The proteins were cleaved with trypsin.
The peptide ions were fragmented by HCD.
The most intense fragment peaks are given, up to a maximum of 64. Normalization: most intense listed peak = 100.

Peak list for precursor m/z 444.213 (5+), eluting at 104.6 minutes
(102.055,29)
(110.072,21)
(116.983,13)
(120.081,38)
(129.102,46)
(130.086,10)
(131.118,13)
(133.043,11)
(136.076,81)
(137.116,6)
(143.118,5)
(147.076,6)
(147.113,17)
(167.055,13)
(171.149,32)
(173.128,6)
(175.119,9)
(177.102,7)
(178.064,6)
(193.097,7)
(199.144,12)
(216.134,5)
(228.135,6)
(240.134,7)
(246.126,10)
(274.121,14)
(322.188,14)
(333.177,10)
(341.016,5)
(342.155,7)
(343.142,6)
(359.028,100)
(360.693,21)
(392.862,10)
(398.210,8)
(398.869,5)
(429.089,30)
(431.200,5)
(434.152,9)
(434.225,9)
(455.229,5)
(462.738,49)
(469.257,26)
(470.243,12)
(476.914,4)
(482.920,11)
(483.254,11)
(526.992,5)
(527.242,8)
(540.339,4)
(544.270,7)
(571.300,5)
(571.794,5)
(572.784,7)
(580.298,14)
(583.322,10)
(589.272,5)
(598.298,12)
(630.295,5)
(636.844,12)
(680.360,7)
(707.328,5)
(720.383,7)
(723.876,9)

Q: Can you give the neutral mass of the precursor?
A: 2216.029 Da, which is the difference m/z − 1.00728 multiplied by 5.

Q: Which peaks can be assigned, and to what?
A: E immonium (102.055); H immonium (110.072); F immonium (120.081); y1-H2O (129.102); y1-NH3 (130.086); C(cam) immonium (133.043); Y immonium (136.076); y1 (147.113); a2 (246.126); b2 (274.121); y3 (333.177); internal-GFH (342.155); y6++ (360.693); b7++ (431.200); b3 (434.152); y7++ (434.225); y8++ (462.738); y4 (470.243); y9++ (544.270); y10++ (572.784); y5 (583.322); y11++ (630.295); y13++ (707.328); y6 (720.383)

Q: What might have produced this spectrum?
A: LC[Carbamidomethyl]C[Carbamidomethyl]LEKGPN[Deamidated]GYGFHLHGEK (firm, 99%)

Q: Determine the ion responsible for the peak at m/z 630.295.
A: The identity of the m/z 630.295 peak is y11++: the last 11 residues (NGYGFHLHGEK), charge 2+.

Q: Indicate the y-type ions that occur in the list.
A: y1, y3, y4, y5, y6, y7, y8, y9, y10, y11 and y13.

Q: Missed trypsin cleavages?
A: 1 altogether: after K6.